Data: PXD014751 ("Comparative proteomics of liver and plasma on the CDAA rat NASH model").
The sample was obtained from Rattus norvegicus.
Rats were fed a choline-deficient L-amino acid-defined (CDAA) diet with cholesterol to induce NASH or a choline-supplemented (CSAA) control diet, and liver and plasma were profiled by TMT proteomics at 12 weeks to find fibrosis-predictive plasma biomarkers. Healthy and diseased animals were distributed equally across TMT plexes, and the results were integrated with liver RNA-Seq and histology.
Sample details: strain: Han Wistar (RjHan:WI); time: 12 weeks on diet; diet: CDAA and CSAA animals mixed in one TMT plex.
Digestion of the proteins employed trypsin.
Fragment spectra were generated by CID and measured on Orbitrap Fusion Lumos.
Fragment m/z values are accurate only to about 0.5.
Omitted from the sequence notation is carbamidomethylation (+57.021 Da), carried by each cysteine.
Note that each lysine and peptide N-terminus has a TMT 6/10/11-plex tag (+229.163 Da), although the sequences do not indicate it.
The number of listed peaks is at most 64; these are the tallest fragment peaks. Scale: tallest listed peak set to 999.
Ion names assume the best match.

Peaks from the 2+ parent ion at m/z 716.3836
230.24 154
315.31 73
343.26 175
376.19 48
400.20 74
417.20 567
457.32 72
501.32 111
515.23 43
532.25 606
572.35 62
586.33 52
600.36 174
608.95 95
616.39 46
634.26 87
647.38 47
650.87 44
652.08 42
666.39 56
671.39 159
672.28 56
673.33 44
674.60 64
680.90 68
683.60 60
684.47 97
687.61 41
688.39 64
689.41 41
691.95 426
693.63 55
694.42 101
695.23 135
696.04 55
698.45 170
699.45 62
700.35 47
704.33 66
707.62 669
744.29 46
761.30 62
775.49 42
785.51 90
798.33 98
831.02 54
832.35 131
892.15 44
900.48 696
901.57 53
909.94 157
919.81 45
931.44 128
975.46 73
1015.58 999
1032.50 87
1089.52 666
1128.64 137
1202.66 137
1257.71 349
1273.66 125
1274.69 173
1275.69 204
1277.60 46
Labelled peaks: 343.26 b1 | 417.20 y3 | 501.32 b3 | 515.23 y4-NH3 | 532.25 y4 | 572.35 a4 | 600.36 b4 | 647.38 y5 | 671.39 b5 | 672.28 b5 isotope | 707.62 p-H2O²⁺ | 744.29 y6-NH3 | 761.30 y6 | 785.51 b6 | 832.35 y7 | 900.48 b7 | 901.57 b7 isotope | 931.44 y8 | 1015.58 b8 | 1032.50 y9 | 1089.52 y10 | 1128.64 b9 | 1257.71 b10
Rank 1: IGTVANDDLER (0.99)
Elemental formula: C57[13C]4H103N16[15N]O22; Explained intensity: 63%; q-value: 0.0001; Observed mass: 1430.753 Da; Stretches of unproven order: none